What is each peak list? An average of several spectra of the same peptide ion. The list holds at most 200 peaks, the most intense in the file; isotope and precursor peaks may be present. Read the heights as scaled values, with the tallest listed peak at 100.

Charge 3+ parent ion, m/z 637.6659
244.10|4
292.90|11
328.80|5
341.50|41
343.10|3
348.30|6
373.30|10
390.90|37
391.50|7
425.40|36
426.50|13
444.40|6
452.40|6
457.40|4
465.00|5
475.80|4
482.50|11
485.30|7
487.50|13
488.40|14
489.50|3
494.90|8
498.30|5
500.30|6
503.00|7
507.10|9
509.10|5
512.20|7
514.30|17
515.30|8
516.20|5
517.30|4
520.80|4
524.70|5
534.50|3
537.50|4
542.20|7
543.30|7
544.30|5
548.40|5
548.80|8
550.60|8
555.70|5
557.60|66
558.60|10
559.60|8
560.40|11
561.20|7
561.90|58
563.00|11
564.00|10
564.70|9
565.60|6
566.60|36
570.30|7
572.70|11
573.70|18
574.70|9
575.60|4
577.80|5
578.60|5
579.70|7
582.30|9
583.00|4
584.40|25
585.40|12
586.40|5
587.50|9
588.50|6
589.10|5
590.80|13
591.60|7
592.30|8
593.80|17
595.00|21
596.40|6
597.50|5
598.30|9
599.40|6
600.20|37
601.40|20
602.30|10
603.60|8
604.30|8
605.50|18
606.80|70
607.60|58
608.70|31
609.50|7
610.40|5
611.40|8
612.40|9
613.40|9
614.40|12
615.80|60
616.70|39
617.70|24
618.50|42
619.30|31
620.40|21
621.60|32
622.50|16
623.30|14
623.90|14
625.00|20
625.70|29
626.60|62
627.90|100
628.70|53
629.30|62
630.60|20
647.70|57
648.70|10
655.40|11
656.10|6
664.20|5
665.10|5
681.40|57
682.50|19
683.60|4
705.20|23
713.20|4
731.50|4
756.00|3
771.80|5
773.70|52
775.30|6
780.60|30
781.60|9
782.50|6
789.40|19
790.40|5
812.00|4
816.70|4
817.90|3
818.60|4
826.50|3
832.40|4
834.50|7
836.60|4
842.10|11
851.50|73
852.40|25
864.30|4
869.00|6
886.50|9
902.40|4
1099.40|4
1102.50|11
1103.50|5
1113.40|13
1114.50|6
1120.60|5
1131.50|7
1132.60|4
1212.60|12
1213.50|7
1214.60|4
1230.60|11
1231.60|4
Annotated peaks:
y4: 487.50
y5: 584.40
y5++: 292.90
y6: 681.40
y6++: 341.50
y7: 780.60
y7++: 390.90
y10++: 590.80
y11++: 647.70
y12++: 705.20
y13++: 773.70
y14++: 842.10
y14+++: 561.90
y15+++: 595.00
b5: 618.50
b6: 731.50
b9++: 566.60
b10: 1230.60
b10++: 615.80
y3-NH3: 373.30
y5 M+1: 585.40
y6 M+1: 682.50
y7 M+1: 781.60
b10 M+1: 1231.60
Interpretation: EVHHDIREDVPPPKSR, 0.99
Elemental formula: C82H131N27O26; Theoretical neutral mass: 1909.9759 Da; Backbone bonds with an ion: 10 of 15; Taxon: Rattus norvegicus

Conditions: The biological material was derived from Rattus norvegicus. Peptide fragmentation: CID. MS2 resolution: low (0.5 m/z tolerance).